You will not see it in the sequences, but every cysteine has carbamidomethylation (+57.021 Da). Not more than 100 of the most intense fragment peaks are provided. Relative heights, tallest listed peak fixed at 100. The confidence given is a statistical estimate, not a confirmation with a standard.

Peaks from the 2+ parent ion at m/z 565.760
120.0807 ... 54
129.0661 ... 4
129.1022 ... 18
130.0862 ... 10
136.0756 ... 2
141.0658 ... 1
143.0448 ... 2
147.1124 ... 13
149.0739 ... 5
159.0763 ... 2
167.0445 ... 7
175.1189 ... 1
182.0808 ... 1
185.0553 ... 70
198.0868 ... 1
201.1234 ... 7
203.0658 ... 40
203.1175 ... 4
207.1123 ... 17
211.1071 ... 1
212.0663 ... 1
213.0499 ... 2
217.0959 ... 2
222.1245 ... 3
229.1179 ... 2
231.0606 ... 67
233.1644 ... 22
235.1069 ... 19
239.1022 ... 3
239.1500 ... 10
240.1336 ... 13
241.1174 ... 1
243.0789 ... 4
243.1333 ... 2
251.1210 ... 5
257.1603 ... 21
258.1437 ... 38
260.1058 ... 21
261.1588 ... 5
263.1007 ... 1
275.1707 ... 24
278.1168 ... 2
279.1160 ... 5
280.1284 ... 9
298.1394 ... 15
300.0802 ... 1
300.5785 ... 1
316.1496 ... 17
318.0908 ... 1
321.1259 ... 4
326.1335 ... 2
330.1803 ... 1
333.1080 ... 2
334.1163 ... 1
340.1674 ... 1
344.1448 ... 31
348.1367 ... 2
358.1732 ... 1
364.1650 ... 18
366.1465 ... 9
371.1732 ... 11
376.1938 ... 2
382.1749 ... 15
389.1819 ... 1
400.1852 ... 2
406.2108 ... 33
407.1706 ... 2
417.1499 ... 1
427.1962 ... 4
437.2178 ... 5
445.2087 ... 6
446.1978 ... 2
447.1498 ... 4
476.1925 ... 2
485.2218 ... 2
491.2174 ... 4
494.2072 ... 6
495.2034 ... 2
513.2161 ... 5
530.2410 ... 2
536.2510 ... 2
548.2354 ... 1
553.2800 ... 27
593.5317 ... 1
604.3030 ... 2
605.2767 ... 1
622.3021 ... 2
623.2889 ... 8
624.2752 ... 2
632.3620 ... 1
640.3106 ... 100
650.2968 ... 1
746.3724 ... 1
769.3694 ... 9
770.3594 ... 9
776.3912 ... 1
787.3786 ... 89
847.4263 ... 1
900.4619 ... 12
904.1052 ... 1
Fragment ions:
m/z 640.3106: y5
m/z 787.3786: y6
m/z 231.0606: b2
m/z 120.0807: Imm-F
m/z 203.0658: a2
m/z 258.1437: y2-NH3
m/z 406.2108: y3
m/z 344.1448: b3
m/z 553.2800: y4
m/z 275.1707: y2
m/z 233.1644: int LF-CO
m/z 260.1058: int MQ
m/z 257.1603: y2-H2O
m/z 235.1069: int FS
m/z 129.1022: y1-H2O
m/z 364.1650: int FSF-H2O
m/z 207.1123: int FS-CO
m/z 316.1496: a3
m/z 382.1749: int FSF
m/z 147.1124: y1
m/z 900.4619: y7
m/z 130.0862: y1-NH3
m/z 769.3694: y6-H2O
m/z 770.3594: y6-NH3
m/z 366.1465: int SFM
m/z 623.2889: y5-NH3
m/z 201.1234: int DL-CO
m/z 494.2072: int SFMQ
m/z 261.1588: int LF
m/z 513.2161: int FSFM
m/z 251.1210: int FM-CO
m/z 279.1160: int FM
m/z 491.2174: b4
m/z 326.1335: b3-H2O
m/z 407.1706: int FMQ
m/z 229.1179: int DL
m/z 622.3021: y5-H2O
m/z 217.0959: int FS-H2O
m/z 348.1367: int SFM-H2O
m/z 536.2510: y4-NH3
m/z 213.0499: b2-H2O
m/z 389.1819: y3-NH3
Peptide: DDLFSFMQK, probability 99%
Mods: none
Chemical formula: C51H75N11O16S
Calculated monoisotopic mass: 1129.5114 Da
Matched intensity: 77%
Residues the ladder does not order: none

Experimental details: Organism: Homo sapiens. Tandem mass spectra were obtained by HCD.